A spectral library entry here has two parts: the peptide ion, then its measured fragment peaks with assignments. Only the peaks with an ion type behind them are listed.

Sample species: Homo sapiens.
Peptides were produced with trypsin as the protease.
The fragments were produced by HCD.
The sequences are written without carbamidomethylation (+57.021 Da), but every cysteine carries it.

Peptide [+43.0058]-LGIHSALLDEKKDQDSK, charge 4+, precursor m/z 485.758
143.12 30.1 = int. GI-CO
147.11 42.4 = y1+
157.10 11.7 = b1+
171.11 10.0 = int. GI
185.13 5.3 = int. AL
214.12 10.2 = b2+
216.13 19.2 = y2-H2O+
225.10 19.1 = int. HS
234.14 100.0 = y2+
251.15 4.9 = int. IH
272.16 5.1 = int. SAL
308.17 26.8 = int. GIH
409.22 8.1 = int. IHSA
459.22 9.4 = y4-H2O+
460.21 9.3 = y4-NH3+
477.24 16.8 = y4+
480.24 28.8 = y8-H2O++
489.25 17.7 = y8++
538.61 18.1 = y14+++
546.77 10.7 = y9++
592.26 25.3 = y5+
594.30 4.9 = y10-H2O++
603.30 14.1 = y10++
659.84 9.6 = y11++
695.36 4.8 = y12++
720.35 34.2 = y6+
738.88 28.0 = y13++
977.49 5.1 = y8+
1092.52 10.0 = y9+
Estimated confidence: 99%